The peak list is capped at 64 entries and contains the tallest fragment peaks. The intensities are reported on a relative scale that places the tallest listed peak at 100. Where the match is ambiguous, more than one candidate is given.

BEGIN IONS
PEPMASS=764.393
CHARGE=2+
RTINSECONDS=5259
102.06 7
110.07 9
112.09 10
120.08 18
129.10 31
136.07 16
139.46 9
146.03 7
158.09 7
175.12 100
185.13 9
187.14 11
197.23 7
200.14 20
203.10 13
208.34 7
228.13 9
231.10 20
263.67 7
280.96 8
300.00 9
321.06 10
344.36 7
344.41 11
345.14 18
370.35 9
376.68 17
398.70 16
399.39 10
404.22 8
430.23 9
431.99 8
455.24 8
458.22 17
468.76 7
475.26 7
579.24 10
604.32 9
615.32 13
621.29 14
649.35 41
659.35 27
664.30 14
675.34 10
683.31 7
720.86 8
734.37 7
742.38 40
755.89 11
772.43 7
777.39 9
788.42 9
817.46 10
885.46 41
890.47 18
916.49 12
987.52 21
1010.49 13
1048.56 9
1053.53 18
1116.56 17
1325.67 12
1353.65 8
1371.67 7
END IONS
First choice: unassigned
Measured neutral mass: 1526.771 Da

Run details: Enzyme used for proteolysis: trypsin. Which instrument? Q Exactive.